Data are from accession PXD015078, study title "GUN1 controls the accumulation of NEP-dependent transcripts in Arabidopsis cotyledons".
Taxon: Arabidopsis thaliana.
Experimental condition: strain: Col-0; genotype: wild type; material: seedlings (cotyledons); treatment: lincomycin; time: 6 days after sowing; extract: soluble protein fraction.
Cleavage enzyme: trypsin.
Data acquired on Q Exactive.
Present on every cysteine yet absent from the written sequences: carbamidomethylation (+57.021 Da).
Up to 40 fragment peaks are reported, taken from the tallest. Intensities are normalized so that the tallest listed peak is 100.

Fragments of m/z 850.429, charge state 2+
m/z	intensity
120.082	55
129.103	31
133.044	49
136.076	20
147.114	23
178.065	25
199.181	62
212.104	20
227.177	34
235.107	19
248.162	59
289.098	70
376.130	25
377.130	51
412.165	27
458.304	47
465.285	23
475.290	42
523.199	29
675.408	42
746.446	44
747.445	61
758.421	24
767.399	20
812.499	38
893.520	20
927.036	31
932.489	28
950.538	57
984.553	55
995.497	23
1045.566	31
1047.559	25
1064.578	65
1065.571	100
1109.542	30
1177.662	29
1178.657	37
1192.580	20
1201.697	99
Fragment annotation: 147.114 y1 +K, 248.162 y2 +T, 475.290 y4 +NL, 675.408 y6 +SL, 746.446 y7 +A, 893.520 y8 +F, 950.538 y9 +G, 1064.578 y10 +N, 1177.662 y11 +I, 235.107 b2 +FS, 523.199 b4 +CQ, 129.103 y1-H2O, 1047.559 y10-NH3, 377.130 b3-H2O, 376.130 SCQ internal, 120.082 immonium F, 133.044 immonium C(cam), 1178.657 y11 iso1
Ranked matches: {"FSCQINGFASLNLTK": "99%"}
Mods: only the fixed ones | Formula: C75H118N20O23S | Monoisotopic mass: 1698.8399 Da | Intensity explained: 44% | Bonds covered: 10 of 14 | Residues the ladder does not order: F1-S2, C3-Q4, S10-L11, N12-L13